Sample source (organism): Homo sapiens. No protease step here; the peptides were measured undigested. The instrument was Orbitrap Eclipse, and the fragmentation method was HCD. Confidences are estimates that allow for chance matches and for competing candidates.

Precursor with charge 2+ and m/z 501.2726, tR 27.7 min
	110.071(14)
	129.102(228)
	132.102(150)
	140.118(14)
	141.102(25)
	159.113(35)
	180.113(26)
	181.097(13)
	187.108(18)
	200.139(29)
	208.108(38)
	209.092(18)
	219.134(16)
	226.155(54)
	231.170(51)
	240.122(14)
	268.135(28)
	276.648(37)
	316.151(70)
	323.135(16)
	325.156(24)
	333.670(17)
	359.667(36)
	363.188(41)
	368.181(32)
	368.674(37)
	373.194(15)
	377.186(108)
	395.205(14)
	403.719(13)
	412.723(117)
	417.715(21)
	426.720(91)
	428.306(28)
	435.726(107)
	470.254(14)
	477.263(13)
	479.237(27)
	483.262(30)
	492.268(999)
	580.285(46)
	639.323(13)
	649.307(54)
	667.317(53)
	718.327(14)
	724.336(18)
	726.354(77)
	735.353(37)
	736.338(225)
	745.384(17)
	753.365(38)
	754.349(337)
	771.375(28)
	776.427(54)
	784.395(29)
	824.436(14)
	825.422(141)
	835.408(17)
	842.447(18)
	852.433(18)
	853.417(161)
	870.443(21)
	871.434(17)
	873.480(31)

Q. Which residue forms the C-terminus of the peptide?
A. Leucine or isoleucine, L/I.

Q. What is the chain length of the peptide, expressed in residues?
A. A total of 9 residues.

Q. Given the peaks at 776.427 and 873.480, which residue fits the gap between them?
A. That is a gap of 97.053, so it matches proline (P) (residue mass 97.053).

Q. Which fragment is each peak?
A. 132.10 (y1 +L); 231.17 (y2 +V); 776.43 (y7); 873.48 (y8 +P); 771.38 (b7); 870.44 (b8 +V); 435.73 (b8++); 208.11 (b2-H2O); 209.09 (b2-NH3); 323.14 (b3-NH3); 479.24 (b4-NH3); 240.12 (b4-NH3++); 580.29 (b5-NH3); 667.32 (b6-NH3); 333.67 (b6-H2O++); 753.37 (b7-H2O); 754.35 (b7-NH3); 377.19 (b7-H2O++); 852.43 (b8-H2O); 853.42 (b8-NH3); 426.72 (b8-H2O++); 842.45 (a8); 492.27 (parent-H2O++); 159.11 (internal SV-CO); 187.11 (internal SV)

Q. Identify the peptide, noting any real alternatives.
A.
* QPNRTSSVL [high]